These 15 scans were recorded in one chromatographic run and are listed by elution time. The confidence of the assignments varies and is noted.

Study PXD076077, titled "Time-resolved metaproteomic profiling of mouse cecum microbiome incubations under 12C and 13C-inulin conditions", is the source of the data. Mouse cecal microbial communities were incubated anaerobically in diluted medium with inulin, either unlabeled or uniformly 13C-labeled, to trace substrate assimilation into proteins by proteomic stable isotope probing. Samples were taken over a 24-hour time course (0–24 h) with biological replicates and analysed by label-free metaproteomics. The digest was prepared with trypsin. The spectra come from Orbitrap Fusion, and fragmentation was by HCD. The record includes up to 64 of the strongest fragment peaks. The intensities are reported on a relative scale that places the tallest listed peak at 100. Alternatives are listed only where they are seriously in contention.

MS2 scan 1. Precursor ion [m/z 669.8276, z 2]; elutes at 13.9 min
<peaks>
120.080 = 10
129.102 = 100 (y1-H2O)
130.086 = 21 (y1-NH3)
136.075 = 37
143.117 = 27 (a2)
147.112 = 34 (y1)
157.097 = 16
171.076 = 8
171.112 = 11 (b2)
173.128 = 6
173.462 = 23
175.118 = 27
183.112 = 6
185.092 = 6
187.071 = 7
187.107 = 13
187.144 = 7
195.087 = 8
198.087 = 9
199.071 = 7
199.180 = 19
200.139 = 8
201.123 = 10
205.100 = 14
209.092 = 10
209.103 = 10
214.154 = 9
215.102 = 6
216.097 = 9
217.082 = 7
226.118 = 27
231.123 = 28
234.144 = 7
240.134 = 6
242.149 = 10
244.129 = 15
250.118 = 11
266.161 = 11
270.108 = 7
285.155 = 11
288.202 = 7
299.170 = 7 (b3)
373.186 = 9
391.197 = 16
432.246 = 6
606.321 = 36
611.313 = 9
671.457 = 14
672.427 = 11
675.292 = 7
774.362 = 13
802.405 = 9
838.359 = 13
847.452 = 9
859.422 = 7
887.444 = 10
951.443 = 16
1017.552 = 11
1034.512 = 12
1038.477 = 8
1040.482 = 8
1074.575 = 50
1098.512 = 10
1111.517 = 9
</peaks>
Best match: GLQSSGAGLSDSEK at M+3 [0.20] / KDTGSELMATASK [0.15] / other [0.65]
The fragments do not clearly separate these candidates.
Precursor neutral mass: 1337.641 Da (M+3 peak)

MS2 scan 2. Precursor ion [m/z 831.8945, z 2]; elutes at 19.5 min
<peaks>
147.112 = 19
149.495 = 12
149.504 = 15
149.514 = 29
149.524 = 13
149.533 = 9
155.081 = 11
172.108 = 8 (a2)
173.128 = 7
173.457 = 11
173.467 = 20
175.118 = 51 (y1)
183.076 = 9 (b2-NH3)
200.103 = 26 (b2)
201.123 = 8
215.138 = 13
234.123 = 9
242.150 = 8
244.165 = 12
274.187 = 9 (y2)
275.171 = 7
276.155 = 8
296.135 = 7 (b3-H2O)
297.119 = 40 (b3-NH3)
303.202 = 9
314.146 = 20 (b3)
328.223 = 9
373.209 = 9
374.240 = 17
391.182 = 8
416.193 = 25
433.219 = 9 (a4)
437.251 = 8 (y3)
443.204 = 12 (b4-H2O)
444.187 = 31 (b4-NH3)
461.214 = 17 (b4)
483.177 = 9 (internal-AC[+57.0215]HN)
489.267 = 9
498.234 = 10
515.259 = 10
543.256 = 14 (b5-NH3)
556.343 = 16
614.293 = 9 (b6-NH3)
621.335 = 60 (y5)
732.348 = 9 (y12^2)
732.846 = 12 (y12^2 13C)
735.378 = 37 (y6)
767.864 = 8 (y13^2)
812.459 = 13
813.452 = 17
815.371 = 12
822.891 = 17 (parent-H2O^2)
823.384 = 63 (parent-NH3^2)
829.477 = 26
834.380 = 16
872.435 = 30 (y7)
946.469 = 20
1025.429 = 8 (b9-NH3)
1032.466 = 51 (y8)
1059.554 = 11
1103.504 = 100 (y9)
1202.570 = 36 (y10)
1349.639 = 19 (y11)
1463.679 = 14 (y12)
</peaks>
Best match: QANFVAC[+57.0215]HNP[+15.9949]AYVR [0.75] / other [0.25]
Precursor neutral mass: 1661.774 Da

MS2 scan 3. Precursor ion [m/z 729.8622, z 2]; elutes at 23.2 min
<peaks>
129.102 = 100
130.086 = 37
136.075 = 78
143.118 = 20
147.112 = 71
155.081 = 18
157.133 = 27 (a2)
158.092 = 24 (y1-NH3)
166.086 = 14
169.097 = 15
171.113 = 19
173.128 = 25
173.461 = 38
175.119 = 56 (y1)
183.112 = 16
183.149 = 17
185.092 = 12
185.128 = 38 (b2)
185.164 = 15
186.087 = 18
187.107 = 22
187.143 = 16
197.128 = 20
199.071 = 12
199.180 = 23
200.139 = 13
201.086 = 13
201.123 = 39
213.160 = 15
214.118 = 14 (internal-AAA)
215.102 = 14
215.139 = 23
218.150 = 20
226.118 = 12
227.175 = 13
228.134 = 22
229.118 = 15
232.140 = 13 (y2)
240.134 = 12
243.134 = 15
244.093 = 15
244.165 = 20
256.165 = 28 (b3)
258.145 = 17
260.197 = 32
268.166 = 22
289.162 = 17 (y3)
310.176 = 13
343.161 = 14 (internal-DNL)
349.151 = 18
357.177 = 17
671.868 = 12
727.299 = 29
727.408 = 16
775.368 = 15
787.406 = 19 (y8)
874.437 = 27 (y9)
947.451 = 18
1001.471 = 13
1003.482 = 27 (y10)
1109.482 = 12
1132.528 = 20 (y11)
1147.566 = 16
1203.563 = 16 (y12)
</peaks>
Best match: IAAAEESGDNLVGGR [0.99]
Elemental formula: C59H99N19O24 | Precursor neutral mass: 1457.710 Da

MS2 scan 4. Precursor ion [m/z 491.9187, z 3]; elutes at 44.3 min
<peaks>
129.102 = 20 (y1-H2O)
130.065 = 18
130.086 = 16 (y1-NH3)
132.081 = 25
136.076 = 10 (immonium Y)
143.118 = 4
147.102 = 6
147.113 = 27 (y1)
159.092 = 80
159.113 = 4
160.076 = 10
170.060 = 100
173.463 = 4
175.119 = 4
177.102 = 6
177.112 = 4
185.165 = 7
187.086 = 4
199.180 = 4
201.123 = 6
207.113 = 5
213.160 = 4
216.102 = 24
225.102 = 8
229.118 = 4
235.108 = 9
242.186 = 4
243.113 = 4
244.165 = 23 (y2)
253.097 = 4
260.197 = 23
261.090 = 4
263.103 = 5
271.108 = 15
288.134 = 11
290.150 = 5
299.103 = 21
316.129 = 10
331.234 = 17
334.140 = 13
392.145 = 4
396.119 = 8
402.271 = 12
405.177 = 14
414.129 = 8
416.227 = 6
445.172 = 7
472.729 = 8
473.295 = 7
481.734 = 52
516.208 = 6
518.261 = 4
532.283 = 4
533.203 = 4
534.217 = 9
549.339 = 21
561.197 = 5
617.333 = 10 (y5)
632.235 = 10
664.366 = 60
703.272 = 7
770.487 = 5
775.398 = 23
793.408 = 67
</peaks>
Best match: KFNYDSVMEIPK at M+3 [0.35] / other [0.65]
Precursor neutral mass: 1472.734 Da (M+3 peak)

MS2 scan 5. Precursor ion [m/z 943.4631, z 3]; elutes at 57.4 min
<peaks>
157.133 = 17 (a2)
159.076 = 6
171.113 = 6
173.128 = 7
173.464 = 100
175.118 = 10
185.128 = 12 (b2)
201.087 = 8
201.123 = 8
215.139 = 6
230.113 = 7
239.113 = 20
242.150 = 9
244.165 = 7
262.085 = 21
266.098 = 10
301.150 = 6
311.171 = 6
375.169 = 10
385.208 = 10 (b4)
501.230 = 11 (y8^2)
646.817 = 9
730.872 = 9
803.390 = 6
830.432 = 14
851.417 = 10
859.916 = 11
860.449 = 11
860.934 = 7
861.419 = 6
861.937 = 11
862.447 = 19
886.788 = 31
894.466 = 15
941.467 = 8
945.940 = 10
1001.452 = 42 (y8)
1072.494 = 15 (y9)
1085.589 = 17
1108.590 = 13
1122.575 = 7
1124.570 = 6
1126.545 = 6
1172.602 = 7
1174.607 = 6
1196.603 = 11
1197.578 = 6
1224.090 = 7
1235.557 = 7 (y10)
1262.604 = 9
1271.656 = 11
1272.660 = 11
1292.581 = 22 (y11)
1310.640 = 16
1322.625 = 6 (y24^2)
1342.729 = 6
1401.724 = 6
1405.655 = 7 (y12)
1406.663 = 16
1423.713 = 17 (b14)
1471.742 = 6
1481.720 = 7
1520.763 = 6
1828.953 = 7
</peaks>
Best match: AIAEAE[+14.0157]AYHGPSLVIGYAPC[+57.0215]EMHSIK [0.25] / other [0.75]
Precursor neutral mass: 2827.367 Da

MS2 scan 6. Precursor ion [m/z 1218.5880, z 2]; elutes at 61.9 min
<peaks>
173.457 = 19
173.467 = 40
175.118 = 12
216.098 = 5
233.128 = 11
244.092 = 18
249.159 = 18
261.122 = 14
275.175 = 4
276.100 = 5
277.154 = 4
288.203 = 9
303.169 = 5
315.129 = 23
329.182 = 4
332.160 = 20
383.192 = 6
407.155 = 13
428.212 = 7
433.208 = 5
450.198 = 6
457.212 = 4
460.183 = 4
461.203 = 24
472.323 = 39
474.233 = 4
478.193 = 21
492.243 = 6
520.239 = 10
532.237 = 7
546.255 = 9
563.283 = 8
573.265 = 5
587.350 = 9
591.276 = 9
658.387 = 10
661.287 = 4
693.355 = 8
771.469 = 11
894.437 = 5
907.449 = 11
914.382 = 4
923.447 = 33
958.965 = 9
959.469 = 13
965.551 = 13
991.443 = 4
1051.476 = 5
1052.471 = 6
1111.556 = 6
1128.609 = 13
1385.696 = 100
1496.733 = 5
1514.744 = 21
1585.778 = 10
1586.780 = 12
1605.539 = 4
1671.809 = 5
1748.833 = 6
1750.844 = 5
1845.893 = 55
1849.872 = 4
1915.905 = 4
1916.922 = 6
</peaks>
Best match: unidentified
Precursor neutral mass: 2435.161 Da

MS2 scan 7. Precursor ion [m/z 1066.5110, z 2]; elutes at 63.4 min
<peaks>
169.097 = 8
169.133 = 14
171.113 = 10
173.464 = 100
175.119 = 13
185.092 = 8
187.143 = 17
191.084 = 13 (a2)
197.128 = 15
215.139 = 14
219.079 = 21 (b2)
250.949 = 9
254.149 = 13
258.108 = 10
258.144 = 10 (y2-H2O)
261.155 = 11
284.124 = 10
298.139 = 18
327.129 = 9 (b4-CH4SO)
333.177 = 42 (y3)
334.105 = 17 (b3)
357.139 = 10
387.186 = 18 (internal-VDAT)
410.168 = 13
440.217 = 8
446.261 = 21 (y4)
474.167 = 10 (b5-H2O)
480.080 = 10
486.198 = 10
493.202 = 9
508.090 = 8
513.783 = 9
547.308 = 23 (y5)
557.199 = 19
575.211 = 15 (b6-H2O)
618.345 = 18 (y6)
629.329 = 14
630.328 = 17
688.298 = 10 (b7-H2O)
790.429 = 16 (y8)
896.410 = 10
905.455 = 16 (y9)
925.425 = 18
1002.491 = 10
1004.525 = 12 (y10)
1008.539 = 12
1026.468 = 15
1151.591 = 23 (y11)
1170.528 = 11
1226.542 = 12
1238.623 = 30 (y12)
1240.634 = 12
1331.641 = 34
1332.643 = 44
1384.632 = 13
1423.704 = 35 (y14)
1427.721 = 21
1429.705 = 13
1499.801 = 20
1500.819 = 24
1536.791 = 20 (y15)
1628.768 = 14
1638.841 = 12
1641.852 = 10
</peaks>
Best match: M[+15.9949]ADGTTLGQSFVDATATIGEK at M+3 [0.99]
Elemental formula: C89H145N23O35S | Precursor neutral mass: 2131.007 Da (M+3 peak)

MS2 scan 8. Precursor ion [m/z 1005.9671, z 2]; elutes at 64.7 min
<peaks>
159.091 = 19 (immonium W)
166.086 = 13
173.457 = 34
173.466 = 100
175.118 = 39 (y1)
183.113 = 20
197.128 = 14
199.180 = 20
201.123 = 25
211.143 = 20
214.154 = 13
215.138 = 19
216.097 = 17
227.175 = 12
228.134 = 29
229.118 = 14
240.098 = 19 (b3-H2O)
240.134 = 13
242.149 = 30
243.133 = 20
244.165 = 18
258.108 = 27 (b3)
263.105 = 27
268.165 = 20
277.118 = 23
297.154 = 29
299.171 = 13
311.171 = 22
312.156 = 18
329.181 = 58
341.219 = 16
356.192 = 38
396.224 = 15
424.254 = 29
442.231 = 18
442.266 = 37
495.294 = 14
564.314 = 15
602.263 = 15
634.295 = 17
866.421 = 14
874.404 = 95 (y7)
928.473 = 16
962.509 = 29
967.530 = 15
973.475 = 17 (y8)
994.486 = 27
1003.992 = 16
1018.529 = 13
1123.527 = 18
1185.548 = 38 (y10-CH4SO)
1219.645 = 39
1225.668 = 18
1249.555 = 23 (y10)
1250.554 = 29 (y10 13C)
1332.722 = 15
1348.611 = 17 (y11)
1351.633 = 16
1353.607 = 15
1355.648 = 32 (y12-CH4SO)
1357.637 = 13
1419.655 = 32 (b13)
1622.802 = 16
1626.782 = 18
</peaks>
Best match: GAEFSVAVM[+15.9949]EVPWEEASR at M+1 [0.75] / other [0.25]
Precursor neutral mass: 2009.920 Da (M+1 peak)

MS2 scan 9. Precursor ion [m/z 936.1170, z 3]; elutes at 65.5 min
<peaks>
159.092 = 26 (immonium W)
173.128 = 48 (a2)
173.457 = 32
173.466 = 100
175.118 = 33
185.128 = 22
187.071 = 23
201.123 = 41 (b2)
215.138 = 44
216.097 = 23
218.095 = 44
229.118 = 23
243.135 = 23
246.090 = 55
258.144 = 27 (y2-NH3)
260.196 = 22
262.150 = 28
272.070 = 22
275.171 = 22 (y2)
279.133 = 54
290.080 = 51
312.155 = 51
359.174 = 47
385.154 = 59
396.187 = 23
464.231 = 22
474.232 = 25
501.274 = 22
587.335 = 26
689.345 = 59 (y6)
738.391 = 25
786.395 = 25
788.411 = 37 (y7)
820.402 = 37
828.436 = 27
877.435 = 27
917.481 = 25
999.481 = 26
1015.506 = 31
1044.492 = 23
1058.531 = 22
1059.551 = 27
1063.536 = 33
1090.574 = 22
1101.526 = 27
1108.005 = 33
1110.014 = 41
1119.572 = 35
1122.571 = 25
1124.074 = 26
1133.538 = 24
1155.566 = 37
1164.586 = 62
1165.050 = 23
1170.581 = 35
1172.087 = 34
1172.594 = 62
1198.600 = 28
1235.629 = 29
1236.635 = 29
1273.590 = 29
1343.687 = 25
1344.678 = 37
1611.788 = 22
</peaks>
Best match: TVTDGEAAGIVNGNWM[+15.9949]NGTLVGIEDQK at M+1 [0.55] / other [0.45]
Precursor neutral mass: 2805.329 Da (M+1 peak)

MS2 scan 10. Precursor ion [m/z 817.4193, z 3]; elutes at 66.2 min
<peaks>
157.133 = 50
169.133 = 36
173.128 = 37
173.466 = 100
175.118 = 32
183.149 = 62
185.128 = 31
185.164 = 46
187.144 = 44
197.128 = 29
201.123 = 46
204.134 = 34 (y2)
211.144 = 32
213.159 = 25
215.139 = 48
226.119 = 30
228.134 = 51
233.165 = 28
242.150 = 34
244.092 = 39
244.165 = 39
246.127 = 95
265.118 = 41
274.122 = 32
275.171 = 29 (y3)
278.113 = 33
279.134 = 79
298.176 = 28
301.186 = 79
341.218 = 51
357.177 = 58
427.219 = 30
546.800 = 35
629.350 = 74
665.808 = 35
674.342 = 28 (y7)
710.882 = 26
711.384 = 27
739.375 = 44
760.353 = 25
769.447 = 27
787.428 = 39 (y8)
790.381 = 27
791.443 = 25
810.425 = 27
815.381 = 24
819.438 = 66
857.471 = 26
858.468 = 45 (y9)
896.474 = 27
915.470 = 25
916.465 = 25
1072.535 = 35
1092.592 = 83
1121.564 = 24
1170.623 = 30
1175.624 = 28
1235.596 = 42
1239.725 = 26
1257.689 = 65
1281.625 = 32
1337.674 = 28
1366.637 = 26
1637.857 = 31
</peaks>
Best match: AAYDGTLAIDKDVANAAIDNAVAGK at M+3 [0.50] / AAYDGTLAIDKDVAN[+0.9840]AAIDNAVAGK at M+2 [0.05] / other [0.45]
Either deamidation, or the instrument picked a heavier isotope.
Precursor neutral mass: 2449.236 Da (M+3 peak)

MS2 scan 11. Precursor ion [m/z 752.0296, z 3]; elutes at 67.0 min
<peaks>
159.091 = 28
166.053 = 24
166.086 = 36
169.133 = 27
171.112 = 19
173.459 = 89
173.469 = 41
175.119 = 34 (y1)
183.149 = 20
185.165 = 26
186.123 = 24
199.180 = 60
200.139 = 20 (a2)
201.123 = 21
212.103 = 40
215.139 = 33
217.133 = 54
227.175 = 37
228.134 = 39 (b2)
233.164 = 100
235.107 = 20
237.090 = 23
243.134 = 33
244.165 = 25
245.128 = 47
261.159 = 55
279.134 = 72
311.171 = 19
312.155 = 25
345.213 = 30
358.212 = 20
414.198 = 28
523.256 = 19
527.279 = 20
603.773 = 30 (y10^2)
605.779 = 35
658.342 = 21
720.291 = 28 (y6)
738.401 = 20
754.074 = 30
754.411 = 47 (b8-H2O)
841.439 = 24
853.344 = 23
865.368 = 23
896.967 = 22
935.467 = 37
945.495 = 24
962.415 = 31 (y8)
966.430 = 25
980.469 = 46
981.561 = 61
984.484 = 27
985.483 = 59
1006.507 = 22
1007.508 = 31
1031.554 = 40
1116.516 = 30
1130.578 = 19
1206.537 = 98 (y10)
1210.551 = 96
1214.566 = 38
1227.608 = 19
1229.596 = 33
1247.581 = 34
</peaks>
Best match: QVVSVTSAC[+57.0215]IPFLENDDSNR at M+3 [0.70] / other [0.30]
Precursor neutral mass: 2253.067 Da (M+3 peak)

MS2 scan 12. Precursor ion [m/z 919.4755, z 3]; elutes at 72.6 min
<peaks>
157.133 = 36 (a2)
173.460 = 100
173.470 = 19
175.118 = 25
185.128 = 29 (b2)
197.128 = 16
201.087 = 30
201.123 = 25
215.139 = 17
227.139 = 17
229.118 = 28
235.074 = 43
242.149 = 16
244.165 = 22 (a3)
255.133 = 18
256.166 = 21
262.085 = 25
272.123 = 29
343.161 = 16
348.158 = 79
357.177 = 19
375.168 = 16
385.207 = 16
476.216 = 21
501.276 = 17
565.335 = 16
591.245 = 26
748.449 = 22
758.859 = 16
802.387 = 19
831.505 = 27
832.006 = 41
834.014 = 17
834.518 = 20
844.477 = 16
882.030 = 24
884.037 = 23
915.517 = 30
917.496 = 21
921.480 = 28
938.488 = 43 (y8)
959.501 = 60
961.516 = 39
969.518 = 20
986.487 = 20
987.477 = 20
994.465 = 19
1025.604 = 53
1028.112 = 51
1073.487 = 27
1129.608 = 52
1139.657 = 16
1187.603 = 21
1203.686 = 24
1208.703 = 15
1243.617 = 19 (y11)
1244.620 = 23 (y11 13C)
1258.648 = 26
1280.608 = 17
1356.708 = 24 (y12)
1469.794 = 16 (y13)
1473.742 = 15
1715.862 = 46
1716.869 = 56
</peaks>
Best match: AISEAEAYPGPSLIIAYAPC[+57.0215]INHGIK at M+1 [0.60] / other [0.40]
Precursor neutral mass: 2755.405 Da (M+1 peak)

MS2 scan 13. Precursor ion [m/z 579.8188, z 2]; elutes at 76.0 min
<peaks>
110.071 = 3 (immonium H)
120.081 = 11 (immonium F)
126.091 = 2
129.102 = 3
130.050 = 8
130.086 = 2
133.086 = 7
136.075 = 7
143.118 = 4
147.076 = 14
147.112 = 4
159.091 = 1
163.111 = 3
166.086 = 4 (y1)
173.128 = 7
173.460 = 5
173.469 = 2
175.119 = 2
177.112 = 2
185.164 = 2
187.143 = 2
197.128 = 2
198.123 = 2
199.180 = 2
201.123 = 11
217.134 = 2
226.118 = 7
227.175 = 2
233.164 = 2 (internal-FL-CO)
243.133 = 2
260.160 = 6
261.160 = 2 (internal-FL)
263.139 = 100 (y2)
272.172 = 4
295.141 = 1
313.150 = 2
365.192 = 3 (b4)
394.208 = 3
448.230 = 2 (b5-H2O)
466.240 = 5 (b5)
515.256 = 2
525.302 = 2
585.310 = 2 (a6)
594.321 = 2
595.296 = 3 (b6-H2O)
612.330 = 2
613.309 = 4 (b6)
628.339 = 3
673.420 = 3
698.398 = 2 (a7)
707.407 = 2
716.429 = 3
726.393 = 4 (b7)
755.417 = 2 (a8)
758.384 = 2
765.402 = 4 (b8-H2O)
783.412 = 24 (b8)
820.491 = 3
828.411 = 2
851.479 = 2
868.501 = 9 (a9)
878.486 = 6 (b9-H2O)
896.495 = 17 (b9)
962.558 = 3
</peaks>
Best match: AGVHTFLGIPF [0.99]
Elemental formula: C57H83N13O13 | Precursor neutral mass: 1157.623 Da

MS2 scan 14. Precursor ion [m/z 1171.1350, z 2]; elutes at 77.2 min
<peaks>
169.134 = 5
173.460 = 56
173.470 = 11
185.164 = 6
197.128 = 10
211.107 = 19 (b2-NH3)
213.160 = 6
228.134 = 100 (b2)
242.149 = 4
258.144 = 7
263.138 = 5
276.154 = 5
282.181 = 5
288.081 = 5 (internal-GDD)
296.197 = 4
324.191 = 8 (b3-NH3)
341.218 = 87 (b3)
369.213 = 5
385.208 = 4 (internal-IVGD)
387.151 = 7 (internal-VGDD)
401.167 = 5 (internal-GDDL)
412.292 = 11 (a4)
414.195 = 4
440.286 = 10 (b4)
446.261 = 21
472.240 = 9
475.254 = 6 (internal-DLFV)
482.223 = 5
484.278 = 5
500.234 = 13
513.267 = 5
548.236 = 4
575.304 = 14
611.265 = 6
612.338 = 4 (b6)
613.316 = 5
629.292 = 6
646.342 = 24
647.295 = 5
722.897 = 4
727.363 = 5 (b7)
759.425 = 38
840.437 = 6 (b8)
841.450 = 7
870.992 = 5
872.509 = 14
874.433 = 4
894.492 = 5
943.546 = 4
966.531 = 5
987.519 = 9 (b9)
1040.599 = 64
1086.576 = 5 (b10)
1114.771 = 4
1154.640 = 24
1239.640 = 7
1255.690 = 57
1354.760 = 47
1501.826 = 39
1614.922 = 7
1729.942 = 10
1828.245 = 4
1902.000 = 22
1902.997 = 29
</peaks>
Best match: VQIVGDDLFVTNTSYLEKGIK at M+2 [0.60] / other [0.40]
Precursor neutral mass: 2340.255 Da (M+2 peak)

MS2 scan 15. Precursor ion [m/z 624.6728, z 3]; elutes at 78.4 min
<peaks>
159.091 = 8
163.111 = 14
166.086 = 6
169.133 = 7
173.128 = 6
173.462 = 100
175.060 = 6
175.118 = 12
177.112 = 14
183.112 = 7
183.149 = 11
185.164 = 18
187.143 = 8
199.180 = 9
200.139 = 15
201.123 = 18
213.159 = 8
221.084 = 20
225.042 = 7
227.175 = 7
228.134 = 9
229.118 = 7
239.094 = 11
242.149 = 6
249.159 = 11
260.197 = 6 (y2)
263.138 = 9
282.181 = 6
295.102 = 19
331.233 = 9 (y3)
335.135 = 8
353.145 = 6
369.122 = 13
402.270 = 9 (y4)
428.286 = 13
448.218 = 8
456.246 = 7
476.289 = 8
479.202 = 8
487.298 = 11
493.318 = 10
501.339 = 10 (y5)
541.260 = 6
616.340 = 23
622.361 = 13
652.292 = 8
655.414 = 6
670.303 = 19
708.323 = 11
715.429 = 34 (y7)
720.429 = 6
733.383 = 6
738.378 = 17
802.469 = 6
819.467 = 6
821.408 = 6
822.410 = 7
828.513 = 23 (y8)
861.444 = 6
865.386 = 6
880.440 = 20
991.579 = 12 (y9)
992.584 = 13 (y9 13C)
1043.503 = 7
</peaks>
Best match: EPGAQGEPLYLDVVAALK at M+2 [0.90]
Elemental formula: C85H136N20O27 | Precursor neutral mass: 1870.997 Da (M+2 peak)